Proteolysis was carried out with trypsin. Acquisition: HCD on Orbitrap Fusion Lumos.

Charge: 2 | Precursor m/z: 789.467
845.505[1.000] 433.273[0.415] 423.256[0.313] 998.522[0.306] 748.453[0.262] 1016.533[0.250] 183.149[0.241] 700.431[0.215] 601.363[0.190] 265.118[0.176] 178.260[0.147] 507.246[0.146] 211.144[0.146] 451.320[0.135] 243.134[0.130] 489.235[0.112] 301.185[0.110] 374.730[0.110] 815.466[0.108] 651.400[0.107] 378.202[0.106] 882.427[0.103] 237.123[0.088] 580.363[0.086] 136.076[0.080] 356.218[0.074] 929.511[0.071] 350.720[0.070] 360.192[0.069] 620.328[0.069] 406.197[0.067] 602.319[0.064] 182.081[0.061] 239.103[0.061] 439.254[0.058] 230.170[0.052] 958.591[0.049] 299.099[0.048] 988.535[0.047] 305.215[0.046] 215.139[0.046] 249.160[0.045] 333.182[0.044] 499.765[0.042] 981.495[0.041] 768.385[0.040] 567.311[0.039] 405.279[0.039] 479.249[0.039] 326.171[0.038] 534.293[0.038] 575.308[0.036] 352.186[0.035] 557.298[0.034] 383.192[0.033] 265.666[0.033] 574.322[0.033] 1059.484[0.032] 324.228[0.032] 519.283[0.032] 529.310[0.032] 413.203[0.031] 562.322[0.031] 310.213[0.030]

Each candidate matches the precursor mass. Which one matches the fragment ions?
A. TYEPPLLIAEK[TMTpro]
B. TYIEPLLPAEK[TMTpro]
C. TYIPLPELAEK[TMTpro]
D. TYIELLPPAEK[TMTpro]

D, that is, TYIELLPPAEK[TMTpro].

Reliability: 0.90
Peak identities: [(451.320, "y1"), (580.363, "y2"), (651.400, "y3"), (748.453, "y4"), (845.505, "y5"), (423.256, "y5++"), (958.591, "y6"), (265.118, "b2"), (378.202, "b3"), (507.246, "b4"), (620.328, "b5"), (360.192, "b3-H2O"), (489.235, "b4-H2O"), (602.319, "b5-H2O"), (237.123, "a2"), (479.249, "a4"), (183.149, "int LP-CO"), (211.144, "int LP"), (215.139, "int IE-CO"), (243.134, "int IE"), (324.228, "int LLP"), (356.218, "int IEL"), (406.197, "int YIE"), (519.283, "int YIEL"), (136.076, "Imm-Y"), (305.215, "whole tag")]